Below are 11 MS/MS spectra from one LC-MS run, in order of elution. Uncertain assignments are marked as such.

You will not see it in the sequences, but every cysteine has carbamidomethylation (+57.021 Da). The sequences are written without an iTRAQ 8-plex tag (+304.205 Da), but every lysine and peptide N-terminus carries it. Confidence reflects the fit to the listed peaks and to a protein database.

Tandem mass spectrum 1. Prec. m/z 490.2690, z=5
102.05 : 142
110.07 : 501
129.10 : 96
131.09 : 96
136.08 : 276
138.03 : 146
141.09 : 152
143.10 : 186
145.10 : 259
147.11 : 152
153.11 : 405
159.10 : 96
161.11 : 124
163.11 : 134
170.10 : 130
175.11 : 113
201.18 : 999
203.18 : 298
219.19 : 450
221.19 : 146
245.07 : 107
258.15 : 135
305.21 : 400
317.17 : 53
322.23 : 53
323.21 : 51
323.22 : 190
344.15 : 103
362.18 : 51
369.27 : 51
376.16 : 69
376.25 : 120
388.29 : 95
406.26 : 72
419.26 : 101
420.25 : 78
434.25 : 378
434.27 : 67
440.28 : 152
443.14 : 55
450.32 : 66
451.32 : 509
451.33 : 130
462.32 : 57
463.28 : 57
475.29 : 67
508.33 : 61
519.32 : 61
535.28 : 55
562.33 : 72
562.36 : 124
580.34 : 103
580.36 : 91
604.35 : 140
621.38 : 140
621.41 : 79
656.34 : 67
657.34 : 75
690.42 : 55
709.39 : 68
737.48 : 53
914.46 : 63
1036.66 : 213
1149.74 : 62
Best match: EGLKLDDETEEEK (prob. 99%)
Identified fragments: 102.05 [Imm-E] | 305.21 [tag ion] | 406.26 [a1] | 434.25 [b1] | 451.32 [y1] | 463.28 [a2] | 562.36 [y2-H2O] | 580.36 [y2] | 604.35 [b3] | 709.39 [y3] | 1036.66 [b4] | 1149.74 [b5]

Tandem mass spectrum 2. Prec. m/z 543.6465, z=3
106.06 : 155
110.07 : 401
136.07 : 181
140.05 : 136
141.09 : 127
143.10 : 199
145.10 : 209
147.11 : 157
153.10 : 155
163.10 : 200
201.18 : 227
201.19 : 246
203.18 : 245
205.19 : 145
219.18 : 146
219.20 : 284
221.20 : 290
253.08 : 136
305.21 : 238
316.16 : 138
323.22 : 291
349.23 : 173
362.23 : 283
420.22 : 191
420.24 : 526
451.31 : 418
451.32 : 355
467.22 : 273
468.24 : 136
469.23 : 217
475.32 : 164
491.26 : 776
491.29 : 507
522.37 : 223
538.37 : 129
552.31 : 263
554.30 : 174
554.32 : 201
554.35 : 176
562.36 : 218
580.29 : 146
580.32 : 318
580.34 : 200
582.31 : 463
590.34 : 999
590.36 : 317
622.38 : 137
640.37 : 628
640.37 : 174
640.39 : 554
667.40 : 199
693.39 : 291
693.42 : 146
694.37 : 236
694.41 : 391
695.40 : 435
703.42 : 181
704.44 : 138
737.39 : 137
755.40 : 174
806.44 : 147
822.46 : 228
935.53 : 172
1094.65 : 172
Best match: DAVITANPPLSAR (prob. 90%)
Identified fragments: 305.21 [tag ion] | 316.16 [y3-NH3] | 420.24 [b1] | 562.36 [a3] | 590.34 [b3] | 622.38 [y6-H2O] | 640.37 [y6] | 703.42 [b4] | 737.39 [y7-NH3]

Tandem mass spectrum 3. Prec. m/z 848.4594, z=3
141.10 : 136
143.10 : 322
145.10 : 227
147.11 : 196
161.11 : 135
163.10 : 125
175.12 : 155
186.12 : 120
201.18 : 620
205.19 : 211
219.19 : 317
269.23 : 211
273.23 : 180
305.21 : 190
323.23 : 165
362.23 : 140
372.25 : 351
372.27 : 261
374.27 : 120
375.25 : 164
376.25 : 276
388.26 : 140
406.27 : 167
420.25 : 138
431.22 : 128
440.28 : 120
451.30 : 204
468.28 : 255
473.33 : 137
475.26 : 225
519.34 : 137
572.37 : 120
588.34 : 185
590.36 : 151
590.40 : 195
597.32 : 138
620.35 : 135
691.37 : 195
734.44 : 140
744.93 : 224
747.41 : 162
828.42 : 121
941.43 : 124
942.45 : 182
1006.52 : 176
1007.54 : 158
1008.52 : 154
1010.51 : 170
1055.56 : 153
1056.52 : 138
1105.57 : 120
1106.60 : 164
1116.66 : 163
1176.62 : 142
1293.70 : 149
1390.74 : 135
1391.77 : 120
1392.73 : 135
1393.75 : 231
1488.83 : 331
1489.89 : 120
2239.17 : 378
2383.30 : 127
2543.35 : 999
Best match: YESGSNLPIYPQRPGEK (prob. 90%)
Identified fragments: 440.28 [a1] | 468.28 [b1] | 597.32 [b2] | 620.35 [y3-NH3] | 734.44 [y4] | 744.93 [y10++] | 828.42 [b5] | 942.45 [b6] | 1488.83 [y10]

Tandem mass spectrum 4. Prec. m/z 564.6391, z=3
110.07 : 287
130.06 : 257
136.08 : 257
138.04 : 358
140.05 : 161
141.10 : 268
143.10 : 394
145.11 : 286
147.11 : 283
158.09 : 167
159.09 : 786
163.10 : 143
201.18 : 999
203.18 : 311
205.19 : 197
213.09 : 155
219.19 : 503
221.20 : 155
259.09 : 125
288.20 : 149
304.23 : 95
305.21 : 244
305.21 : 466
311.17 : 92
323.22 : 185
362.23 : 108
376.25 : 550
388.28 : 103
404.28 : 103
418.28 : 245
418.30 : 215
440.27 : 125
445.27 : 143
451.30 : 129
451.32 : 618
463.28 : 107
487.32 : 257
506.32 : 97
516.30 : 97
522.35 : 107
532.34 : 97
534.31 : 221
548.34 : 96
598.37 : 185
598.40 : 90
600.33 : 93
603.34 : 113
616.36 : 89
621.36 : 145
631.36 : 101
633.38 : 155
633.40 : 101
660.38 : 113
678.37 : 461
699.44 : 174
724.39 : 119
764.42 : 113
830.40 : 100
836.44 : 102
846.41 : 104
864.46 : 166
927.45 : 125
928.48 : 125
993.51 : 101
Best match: ASASGWETFK (prob. 99%)
Identified fragments: 159.09 [Imm-W] | 305.21 [tag ion] | 376.25 [b1] | 445.27 [b2-H2O] | 451.32 [y1] | 463.28 [b2] | 506.32 [a3] | 516.30 [b3-H2O] | 598.40 [y2] | 603.34 [b4-H2O] | 621.36 [b4] | 678.37 [b5] | 699.44 [y3] | 864.46 [b6]

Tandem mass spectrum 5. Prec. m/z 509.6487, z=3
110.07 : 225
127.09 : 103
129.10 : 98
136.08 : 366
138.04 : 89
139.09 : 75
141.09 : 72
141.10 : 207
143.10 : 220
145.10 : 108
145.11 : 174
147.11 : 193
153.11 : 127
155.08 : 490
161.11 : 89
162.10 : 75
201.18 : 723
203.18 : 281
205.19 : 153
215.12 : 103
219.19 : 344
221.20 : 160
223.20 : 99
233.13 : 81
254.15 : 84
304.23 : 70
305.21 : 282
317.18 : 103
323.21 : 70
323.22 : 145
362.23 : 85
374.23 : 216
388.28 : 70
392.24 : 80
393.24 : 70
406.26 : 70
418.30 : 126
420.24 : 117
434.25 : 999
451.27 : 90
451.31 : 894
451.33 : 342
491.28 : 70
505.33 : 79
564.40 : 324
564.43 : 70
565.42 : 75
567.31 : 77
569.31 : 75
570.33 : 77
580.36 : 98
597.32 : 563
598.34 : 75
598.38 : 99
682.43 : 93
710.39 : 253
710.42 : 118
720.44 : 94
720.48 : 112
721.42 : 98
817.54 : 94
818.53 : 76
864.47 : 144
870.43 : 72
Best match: EYIPGVIK (prob. 99%)
Identified fragments: 136.08 [Imm-Y] | 305.21 [tag ion] | 406.26 [a1] | 434.25 [b1] | 451.31 [y1] | 564.40 [y2] | 569.31 [a2] | 597.32 [b2] | 710.39 [b3] | 720.48 [y4] | 817.54 [y5] | 864.47 [b5]

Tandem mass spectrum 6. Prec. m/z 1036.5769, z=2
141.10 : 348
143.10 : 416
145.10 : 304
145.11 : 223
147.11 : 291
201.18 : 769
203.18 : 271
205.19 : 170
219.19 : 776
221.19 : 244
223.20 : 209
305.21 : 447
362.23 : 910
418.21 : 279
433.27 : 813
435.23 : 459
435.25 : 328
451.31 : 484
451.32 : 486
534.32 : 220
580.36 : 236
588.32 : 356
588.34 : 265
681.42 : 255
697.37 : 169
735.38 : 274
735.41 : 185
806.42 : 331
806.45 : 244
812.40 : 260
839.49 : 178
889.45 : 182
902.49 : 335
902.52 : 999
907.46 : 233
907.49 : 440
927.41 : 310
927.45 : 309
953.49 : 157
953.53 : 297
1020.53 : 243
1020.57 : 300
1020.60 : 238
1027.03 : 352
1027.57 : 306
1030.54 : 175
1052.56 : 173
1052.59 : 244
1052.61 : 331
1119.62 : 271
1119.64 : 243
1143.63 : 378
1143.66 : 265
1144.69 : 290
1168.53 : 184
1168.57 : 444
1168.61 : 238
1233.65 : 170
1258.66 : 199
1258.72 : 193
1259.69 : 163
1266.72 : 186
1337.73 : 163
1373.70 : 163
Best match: GPEFATIVNSATEK (prob. 99%)
Identified fragments: 305.21 [tag ion] | 362.23 [b1] | 451.32 [y1] | 580.36 [y2] | 588.34 [b3] | 681.42 [y3] | 735.41 [b4] | 806.45 [b5] | 839.49 [y5] | 907.49 [b6] | 953.53 [y6] | 1020.57 [b7] | 1027.57 [precursor-H2O++] | 1052.59 [y7] | 1119.64 [b8] | 1233.65 [b9] | 1266.72 [y9] | 1337.73 [y10]

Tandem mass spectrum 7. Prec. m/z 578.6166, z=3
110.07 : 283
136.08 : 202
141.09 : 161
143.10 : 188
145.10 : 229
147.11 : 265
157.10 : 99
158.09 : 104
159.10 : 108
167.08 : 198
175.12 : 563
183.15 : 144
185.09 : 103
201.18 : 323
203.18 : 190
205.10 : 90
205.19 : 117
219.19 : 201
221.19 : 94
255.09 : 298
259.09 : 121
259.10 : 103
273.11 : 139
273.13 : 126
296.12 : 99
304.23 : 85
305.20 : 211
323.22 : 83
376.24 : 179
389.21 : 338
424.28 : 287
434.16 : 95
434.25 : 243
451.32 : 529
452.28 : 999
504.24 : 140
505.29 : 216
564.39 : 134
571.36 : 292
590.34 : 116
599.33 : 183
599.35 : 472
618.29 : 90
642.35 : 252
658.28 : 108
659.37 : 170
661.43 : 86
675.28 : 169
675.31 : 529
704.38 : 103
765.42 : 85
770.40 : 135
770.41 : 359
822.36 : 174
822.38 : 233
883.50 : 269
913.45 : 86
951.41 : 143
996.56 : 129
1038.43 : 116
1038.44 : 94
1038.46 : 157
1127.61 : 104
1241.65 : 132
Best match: FFPSEFGNDVDR (prob. 99%)
Identified fragments: 158.09 [y1-NH3] | 175.12 [y1] | 273.11 [y2-NH3] | 389.21 [y3] | 424.28 [a1] | 452.28 [b1] | 504.24 [y4] | 571.36 [a2] | 599.35 [b2] | 618.29 [y5] | 658.28 [y6-NH3] | 675.31 [y6] | 765.42 [b4-H2O] | 822.38 [y7] | 951.41 [y8] | 1038.44 [y9]

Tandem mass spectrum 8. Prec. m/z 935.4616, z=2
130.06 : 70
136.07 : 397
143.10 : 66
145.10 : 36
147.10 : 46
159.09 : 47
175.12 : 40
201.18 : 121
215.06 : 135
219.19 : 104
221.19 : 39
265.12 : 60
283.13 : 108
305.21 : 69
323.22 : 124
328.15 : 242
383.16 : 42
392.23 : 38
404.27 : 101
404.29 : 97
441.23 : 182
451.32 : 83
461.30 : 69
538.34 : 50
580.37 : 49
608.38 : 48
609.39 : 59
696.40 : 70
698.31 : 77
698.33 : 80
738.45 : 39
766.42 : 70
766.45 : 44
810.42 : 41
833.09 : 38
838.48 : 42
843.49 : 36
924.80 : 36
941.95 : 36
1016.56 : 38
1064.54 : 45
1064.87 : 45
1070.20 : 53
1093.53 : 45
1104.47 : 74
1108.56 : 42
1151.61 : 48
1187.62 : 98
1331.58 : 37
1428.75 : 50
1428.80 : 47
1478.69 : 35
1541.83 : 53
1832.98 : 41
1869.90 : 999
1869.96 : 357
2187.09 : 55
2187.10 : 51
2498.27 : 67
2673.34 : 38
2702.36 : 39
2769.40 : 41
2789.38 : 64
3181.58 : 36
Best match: SFGGIFGSDMFSSAR (prob. 90%)
Identified fragments: 175.12 [y1] | 305.21 [tag ion] | 698.33 [y6] | 738.45 [a5] | 766.45 [b5] | 1104.47 [y10] | 1331.58 [y13] | 1478.69 [y14] | 1869.90 [precursor]

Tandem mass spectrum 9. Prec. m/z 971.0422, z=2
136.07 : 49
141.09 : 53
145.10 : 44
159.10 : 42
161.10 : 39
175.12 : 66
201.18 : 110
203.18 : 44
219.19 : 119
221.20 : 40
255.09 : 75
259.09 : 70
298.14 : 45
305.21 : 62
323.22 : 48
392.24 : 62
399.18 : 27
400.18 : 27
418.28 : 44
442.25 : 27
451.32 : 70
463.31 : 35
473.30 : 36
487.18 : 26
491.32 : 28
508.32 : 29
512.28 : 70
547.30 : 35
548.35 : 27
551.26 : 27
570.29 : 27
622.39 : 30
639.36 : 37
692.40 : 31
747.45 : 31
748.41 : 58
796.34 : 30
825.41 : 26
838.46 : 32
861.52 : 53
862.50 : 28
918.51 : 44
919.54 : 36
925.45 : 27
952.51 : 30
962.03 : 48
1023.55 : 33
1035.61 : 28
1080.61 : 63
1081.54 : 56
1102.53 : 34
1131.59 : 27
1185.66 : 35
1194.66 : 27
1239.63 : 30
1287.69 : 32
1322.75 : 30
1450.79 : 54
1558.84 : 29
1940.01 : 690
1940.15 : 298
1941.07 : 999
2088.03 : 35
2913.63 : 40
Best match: SVEQLGYITVLMQR (prob. 90%)
Identified fragments: 136.07 [Imm-Y] | 175.12 [y1] | 305.21 [tag ion] | 392.24 [b1] | 463.31 [a2] | 473.30 [b2-H2O] | 491.32 [b2] | 512.28 [y8++] | 547.30 [y4] | 748.41 [b4] | 918.51 [b6] | 962.03 [precursor-H2O++] | 1023.55 [y8] | 1194.66 [b8] | 1450.79 [y12]

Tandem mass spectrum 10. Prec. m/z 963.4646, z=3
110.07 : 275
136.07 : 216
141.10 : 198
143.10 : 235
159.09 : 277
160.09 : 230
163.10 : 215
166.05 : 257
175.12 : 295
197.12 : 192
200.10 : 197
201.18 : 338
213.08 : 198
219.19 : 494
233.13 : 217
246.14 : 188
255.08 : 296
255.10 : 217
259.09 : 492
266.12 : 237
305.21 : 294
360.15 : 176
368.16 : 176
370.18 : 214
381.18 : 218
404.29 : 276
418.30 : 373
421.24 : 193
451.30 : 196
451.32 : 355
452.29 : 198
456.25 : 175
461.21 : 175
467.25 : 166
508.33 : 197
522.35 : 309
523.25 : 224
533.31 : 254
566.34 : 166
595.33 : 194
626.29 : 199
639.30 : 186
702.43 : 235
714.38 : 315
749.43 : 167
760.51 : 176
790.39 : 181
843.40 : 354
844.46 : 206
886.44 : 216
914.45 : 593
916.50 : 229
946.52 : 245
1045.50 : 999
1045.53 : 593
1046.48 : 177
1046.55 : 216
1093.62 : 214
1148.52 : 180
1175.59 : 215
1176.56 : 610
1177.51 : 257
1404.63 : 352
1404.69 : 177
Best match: FFDEAMMVELAQQAAVLHQQM(ox)M (prob. 35%); else FFDEAMMVELAQQAAVLHQQMM(ox) (prob. 25%)
Identified fragments for the leading candidate: 110.07 [Imm-H] | 714.38 [b3] | 914.45 [b5] | 1045.50 [b6] | 1176.56 [b7] | 1404.63 [b9]

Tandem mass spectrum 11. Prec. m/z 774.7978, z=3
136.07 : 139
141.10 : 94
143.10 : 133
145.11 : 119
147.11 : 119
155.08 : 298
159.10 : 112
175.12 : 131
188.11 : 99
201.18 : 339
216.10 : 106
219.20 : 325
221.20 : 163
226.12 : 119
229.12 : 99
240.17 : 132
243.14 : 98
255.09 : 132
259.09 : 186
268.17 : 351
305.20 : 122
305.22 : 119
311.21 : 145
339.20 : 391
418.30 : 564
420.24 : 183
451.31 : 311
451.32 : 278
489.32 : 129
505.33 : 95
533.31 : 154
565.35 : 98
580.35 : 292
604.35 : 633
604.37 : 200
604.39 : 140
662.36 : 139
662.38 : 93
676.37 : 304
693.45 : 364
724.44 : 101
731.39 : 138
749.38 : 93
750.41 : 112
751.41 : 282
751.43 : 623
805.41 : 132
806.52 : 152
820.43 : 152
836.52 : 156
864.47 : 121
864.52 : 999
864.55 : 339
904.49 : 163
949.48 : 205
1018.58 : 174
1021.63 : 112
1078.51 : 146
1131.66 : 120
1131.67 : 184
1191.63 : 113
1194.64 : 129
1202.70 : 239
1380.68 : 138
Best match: LADFIPGLAVSQLLEK (prob. 99%)
Identified fragments: 268.17 [IPG internal] | 339.20 [PGLA internal] | 418.30 [b1] | 451.32 [y1] | 580.35 [y2] | 604.37 [b3] | 693.45 [y3] | 751.43 [b4] | 806.52 [y4] | 836.52 [a5] | 864.52 [b5] | 1018.58 [b7] | 1021.63 [y6] | 1131.67 [b8] | 1202.70 [b9]

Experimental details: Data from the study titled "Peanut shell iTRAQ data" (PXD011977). In terms of species, the sample is from Arachis hypogaea. Protease used: trypsin. The instrument in this experiment was TripleTOF 5600.